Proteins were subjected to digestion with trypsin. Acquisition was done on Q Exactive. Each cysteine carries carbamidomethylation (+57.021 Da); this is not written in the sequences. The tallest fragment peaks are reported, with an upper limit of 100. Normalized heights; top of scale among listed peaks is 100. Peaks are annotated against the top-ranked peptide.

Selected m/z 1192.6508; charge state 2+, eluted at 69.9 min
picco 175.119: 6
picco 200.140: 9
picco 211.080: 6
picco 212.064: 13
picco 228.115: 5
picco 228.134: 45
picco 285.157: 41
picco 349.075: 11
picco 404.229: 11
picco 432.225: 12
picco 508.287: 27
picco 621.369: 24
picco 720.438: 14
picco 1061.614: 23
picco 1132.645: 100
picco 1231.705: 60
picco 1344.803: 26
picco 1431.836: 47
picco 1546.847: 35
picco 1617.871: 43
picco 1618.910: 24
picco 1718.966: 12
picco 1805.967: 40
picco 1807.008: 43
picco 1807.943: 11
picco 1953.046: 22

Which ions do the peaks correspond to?
175.119 y(1), 508.287 y(4), 621.369 y(5), 720.438 y(6), 1061.614 y(9), 1132.645 y(10), 1231.705 y(11), 1344.803 y(12), 1431.836 y(13), 1546.847 y(14), 1617.871 y(15), 1718.966 y(16), 1805.967 y(17), 1953.046 y(18), 228.134 b(2), 285.157 b(3), 432.225 b(4), 200.140 a(2), 404.229 a(4)

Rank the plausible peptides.
NLGFFSTADSLVANNLVLAVYR
Assignment confidence: probable
Runners-up: n/a

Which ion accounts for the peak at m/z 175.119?
The peak at m/z 175.119 is y(1): the last residue (R), charge 1+.

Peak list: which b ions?
b2, b3 and b4.

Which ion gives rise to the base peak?
m/z 1132.645 corresponds to y(10), i.e. the last 10 residues (ANNLVLAVYR), charge 1+.